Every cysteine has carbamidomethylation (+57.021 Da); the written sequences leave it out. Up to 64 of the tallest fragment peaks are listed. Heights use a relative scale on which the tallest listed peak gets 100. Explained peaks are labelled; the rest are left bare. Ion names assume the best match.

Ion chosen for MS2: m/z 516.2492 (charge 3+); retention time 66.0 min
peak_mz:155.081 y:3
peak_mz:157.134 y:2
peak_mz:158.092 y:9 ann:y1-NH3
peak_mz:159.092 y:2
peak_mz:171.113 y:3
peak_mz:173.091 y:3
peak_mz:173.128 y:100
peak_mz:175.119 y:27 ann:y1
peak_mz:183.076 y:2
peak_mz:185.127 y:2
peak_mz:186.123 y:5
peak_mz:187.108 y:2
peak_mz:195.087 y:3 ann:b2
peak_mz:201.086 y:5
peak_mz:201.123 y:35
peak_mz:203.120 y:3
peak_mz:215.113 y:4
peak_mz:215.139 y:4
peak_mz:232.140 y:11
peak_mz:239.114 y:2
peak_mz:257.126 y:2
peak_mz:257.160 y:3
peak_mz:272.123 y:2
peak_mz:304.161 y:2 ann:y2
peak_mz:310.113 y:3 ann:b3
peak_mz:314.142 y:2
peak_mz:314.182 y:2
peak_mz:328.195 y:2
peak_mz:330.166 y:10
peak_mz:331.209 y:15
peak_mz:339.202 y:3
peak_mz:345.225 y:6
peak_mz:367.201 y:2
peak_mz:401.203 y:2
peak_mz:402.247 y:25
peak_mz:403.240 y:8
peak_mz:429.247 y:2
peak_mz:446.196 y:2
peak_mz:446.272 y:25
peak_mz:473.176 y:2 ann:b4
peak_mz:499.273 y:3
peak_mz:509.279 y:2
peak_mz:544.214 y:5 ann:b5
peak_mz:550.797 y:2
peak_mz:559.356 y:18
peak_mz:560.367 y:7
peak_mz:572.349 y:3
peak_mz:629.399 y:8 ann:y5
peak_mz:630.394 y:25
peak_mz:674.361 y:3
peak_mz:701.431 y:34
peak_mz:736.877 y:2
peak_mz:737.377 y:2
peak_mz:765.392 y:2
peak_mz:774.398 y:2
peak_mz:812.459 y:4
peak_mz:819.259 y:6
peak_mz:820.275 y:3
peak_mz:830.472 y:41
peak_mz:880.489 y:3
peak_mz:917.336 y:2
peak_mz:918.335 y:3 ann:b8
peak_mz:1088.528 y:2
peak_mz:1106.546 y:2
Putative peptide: GHDYACDVILVER (prob. 90%)
Modified residues: only the fixed ones
Molecular formula: C66H103N19O22S
Mass error: +0.8 ppm
Explained intensity: 12%
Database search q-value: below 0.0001
Protein match: Histidine utilization repressor (hutC, Q1LJE7)
Organism: Cupriavidus metallidurans
Residues whose order the peaks leave open: G1-H2, C6-V8, I9-V11
Probably co-isolated: SLEAAITAVR (2+), giving 201.123 = b2 | 330.166 = b3 | 345.225 = y3 | 401.203 = b4 | 446.272 = y4 | 559.356 = y5 | 630.394 = y6 | 701.431 = y7 | 830.472 = y8

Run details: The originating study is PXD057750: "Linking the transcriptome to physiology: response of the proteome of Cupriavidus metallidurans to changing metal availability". Sampled organism(s): Cupriavidus metallidurans CH34. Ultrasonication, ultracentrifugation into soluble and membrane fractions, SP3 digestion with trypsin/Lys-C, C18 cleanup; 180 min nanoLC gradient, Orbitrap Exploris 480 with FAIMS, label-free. Sample details: medium: Tris-buffered mineral salt medium with sodium gluconate. Digestion: trypsin. Recorded with HCD fragmentation (instrument: Orbitrap Exploris 480).